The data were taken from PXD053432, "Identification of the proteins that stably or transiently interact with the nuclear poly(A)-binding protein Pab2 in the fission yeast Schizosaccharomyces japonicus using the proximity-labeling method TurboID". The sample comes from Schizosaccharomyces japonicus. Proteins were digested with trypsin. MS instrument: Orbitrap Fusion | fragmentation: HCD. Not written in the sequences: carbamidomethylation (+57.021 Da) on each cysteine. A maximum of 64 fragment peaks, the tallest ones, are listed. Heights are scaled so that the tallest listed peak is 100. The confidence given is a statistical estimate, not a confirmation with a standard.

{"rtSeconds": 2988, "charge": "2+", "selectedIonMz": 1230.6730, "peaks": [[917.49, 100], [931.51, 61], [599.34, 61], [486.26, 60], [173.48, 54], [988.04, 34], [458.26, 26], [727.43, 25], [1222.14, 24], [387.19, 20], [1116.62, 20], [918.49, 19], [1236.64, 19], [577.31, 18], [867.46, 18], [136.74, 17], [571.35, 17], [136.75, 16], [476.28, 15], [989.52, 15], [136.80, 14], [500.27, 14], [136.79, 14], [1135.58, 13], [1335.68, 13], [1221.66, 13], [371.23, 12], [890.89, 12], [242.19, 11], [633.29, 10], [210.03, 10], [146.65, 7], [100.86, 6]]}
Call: VETGVIKPGMIVTFAPSGVTTEVK
P(correct): 90%
Elemental formula: C111H186N26O34S | Intensity explained: 70% | Cleavages seen: 9 of 23 | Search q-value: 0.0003 | Observed mass: 2459.331 Da
Peak assignments: 242.19: internal IK | 371.23: internal TGVI | 387.19: b4 | 458.26: y4-18 | 486.26: b5 | 571.35: a6 | 577.31: y5 | 599.34: b6 | 727.43: b7 | 867.46: y17(2+) | 917.49: y9 | 931.51: y18(2+) | 988.04: y19(2+) | 1116.62: y22(2+) | 1135.58: y11 | 1221.66: p-18(2+) | 1222.14: p-17(2+) | 1236.64: y12